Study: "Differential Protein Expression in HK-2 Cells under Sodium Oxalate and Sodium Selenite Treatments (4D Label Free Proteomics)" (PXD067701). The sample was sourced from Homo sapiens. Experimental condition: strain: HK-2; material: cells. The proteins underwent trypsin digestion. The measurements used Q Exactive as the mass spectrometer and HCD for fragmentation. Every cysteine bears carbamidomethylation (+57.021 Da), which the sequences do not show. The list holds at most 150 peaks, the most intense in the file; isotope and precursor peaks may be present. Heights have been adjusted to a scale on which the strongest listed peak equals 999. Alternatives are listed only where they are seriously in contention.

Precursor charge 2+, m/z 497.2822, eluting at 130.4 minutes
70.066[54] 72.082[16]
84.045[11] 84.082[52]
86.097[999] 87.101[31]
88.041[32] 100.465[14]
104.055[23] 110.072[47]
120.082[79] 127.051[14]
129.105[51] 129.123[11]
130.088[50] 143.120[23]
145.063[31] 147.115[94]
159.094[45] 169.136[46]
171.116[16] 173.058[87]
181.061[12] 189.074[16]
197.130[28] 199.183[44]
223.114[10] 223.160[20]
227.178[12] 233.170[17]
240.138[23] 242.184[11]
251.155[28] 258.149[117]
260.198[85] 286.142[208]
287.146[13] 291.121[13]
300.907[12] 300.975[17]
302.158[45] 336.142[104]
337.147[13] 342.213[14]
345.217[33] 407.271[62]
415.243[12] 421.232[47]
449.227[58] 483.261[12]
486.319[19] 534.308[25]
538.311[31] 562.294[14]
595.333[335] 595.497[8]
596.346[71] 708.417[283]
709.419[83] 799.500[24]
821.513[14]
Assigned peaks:
mz,ion
84.08,imm(K-NH3)
86.10,imm(L/I)
87.10,imm(L/I) 13C
88.04,a1+
104.06,imm(M)
120.08,imm(F)
130.09,y1-NH3+
143.12,GL-CO internal
145.06,a2+
147.12,y1+
171.12,GL internal
173.06,b2+
199.18,LL-CO internal
227.18,LL internal
258.15,a3+
260.20,y2+
286.14,b3+
287.15,b3+ 13C
302.16,LGM internal
336.14,GMF internal
337.15,GMF internal 13C
407.27,y3+
415.24,LLGM internal
449.23,LGMF internal
538.31,y4+
595.33,y5+
708.42,y6+
709.42,y6+ 13C
821.51,y7+
Shortlist:
  DGLLGMFLK (prob. 0.99)
Modified residues: none; Elemental formula: C46H76N10O12S; Monoisotopic mass: 992.5365 Da; Error: +13.4 ppm; Intensity explained: 79%; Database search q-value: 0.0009; Source protein: ER membrane protein complex subunit 1 (EMC1, Q8N766); Protein positions: 478-486; Organism: Homo sapiens; Termini: one end was not made by the enzyme; Order not shown by the fragments: D1-G2